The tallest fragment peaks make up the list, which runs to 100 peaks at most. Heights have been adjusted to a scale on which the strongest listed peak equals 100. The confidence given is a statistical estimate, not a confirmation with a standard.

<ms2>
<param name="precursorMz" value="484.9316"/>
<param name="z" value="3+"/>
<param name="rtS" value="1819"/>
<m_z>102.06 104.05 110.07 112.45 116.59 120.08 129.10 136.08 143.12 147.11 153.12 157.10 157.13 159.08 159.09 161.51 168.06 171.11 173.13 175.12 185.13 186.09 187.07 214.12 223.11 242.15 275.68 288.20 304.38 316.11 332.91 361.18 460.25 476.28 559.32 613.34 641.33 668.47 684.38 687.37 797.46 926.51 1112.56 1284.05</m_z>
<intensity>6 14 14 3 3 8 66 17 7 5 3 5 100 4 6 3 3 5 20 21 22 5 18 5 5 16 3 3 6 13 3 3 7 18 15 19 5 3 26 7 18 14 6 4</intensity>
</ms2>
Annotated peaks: 102.06 = immonium E, 110.07 = immonium H, 129.10 = GV-CO internal, 143.12 = IG-CO internal, 157.10 = GV internal, 157.13 = a2+, 159.08 = GE-CO internal, 171.11 = IG internal, 175.12 = y1+, 185.13 = b2+, 187.07 = GE internal, 214.12 = GVG internal, 242.15 = b3+, 288.20 = y2+, 316.11 = GEE internal, 476.28 = y4+, 613.34 = y5+, 684.38 = y6+, 797.46 = y7+, 926.51 = y8+, 1112.56 = y10+
Peptide call: AIGVGEELAHTSLR (firm, 99%)
Modified residues: none
Formula: C62H105N19O21
Calculated monoisotopic mass: 1451.7732 Da
Matched intensity: 73%
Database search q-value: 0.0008
Protein match: cysteine desulfurase (PCOR1329_LOCUS44100, A0ABN9U0F9)
Neutral mass: 1451.773 Da

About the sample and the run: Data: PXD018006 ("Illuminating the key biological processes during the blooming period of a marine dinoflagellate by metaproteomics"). The sample derives from Prorocentrum donghaiense. Conditions of this sample: material: cells (field phytoplankton); setting: coastal sea, dinoflagellate bloom area; extract: tryptic peptides, high-pH reversed-phase fraction. Digestion: trypsin. Peptides were fragmented with HCD and the spectra were recorded on Q Exactive HF.